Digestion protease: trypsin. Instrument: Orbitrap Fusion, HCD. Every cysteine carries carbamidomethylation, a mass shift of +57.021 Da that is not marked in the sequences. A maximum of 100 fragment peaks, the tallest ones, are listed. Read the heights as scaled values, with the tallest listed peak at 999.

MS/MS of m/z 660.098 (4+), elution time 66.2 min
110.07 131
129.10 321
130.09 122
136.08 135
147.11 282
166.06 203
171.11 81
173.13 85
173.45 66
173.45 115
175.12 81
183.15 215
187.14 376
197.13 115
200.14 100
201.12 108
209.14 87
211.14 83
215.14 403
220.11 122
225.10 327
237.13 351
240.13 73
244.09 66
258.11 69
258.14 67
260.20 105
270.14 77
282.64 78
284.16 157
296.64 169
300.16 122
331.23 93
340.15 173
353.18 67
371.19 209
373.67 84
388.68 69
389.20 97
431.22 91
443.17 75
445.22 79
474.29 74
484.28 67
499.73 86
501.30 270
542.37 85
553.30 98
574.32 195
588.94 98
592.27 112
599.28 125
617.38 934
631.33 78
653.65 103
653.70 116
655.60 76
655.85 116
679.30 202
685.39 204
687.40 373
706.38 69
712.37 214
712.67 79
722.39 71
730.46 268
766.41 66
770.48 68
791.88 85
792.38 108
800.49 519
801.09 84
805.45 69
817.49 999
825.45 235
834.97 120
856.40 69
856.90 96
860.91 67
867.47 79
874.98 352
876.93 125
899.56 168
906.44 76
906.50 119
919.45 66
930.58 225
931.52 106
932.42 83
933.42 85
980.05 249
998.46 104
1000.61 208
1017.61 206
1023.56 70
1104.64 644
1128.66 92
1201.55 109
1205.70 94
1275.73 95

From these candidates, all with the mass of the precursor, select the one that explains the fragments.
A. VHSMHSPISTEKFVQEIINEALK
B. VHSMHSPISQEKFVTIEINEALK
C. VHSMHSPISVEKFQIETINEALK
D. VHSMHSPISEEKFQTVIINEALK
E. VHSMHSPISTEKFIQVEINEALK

The answer is D. Looking at matched b and y ions, we get 20 for A, 18 for B, 18 for C, 24 for D and 18 for E.

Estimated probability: 99%
Peak labels: 147.11: y1, 260.20: y2, 331.23: y3, 574.32: y5, 687.40: y6, 800.49: y7, 899.56: y8, 1000.61: y9, 1128.66: y10, 1275.73: y11, 874.98: y15^2+, 931.52: y16^2+, 980.05: y17^2+, 653.70: y17^3+, 1023.56: y18^2+, 801.09: y21^3+, 237.13: b2, 592.27: b5, 296.64: b5^2+, 679.30: b6, 340.15: b6^2+, 388.68: b7^2+, 445.22: b8^2+, 919.45: b16^2+, 129.10: y1-H2O, 130.09: y1-NH3, 860.91: b15-H2O^2+, 209.14: a2, 655.60: p-H2O^4+, 655.85: p-NH3^4+, 443.17: internal SMHS, 110.07: immonium H
Likely also present: ITSSLSLPVVFR, charge 2, m/z 659.89; its peaks: 175.12: y1, 215.14: b2, 389.20: b4, 617.38: y5, 730.46: y6, 817.49: y7, 930.58: y8, 1017.61: y9, 1104.64: y10